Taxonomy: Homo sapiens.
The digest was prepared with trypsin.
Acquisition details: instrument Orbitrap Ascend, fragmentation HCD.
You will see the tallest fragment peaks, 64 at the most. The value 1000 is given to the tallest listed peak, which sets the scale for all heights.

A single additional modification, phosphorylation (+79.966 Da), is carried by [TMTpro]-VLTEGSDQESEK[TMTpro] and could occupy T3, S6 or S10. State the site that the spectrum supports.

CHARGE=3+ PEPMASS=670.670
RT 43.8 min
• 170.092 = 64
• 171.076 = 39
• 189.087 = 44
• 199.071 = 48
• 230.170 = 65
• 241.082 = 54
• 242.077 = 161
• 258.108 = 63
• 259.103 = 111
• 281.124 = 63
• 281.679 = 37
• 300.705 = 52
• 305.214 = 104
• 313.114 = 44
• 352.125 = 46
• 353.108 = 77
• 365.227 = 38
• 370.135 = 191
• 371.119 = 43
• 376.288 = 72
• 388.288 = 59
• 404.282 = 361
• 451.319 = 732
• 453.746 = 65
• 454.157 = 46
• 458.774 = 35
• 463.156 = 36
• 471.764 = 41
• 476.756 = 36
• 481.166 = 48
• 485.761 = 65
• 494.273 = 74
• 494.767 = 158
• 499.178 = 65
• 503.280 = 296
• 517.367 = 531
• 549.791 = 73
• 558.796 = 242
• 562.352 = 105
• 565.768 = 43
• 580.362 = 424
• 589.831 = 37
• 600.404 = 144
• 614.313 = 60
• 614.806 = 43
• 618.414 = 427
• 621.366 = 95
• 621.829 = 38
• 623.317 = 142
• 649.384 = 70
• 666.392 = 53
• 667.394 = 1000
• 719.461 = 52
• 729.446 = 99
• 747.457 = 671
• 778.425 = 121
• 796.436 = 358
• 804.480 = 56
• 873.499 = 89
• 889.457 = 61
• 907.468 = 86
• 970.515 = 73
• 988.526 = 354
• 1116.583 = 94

b_3 at 618.414, b_4 at 747.457 and b_5 at 804.480 will fit S6 but will not fit T3. Compatible with y_3 at 667.394 and y_4 at 796.436: S6. Not compatible: S10. The modified site is S6, giving [TMTpro]-VLTEGS[Phospho]DQESEK[TMTpro].

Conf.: firm
Peaks accounted for: 258.11 internal QE, 281.68 y_2-H2O^2, 305.21 tag ion, 376.29 a_1, 404.28 b_1, 451.32 y_1, 453.75 y_5-H2O^2, 517.37 b_2, 562.35 y_2-H2O, 580.36 y_2, 600.40 b_3-H2O, 618.41 b_3, 649.38 y_3-H2O, 667.39 y_3, 719.46 a_4, 729.45 b_4-H2O, 747.46 b_4, 778.43 y_4-H2O, 796.44 y_4, 804.48 b_5, 873.50 b_6-H3PO4, 907.47 y_5-NH3, 988.53 b_7-H3PO4, 1116.58 b_8-H3PO4